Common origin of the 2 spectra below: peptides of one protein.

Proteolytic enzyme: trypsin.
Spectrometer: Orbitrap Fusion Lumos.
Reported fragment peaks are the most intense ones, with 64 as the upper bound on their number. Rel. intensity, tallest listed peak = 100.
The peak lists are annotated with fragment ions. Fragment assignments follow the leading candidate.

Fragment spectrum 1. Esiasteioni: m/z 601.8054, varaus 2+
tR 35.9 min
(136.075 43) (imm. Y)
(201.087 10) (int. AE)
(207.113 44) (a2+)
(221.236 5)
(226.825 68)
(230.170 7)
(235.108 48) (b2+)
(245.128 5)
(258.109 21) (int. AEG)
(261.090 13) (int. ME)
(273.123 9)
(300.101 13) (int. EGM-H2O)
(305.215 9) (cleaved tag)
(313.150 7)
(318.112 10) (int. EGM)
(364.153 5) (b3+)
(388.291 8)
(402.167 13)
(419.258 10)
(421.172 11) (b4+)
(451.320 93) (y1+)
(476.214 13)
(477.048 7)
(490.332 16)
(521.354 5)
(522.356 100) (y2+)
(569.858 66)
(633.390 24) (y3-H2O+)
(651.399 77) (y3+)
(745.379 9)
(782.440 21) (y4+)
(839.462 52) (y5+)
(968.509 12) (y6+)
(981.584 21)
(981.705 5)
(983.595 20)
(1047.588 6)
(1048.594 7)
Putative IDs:
- YAEGMEAK[+304.2071], 99%

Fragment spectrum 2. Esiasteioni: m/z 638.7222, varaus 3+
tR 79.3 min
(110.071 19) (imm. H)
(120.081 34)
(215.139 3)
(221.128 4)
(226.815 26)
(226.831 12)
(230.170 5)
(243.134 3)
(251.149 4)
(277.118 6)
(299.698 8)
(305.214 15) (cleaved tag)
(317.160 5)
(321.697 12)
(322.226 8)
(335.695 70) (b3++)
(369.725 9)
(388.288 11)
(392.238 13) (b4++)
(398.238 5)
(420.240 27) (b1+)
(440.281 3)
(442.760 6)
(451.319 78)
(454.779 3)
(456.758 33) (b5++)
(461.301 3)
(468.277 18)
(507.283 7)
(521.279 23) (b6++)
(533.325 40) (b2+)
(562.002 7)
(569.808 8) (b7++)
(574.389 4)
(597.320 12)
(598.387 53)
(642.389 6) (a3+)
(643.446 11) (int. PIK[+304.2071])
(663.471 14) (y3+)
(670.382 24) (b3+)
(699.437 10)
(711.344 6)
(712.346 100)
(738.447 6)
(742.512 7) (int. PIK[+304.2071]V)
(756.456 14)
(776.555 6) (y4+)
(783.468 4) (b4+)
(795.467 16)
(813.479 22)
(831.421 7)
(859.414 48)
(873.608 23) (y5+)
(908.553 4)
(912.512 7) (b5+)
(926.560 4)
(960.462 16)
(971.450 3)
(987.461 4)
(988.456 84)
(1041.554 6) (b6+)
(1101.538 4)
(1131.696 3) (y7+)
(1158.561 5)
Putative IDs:
- [+304.2071]-DIHLEEPIK[+304.2071]VL, 99%

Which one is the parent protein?
Large ribosomal subunit protein bL9 (rplI, Q6MRP1).

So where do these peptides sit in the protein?
DIHLEEPIKVL (113-123), YAEGMEAK (132-139).

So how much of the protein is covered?
The sequence coverage is 19 of 147 residues, equal to 13%.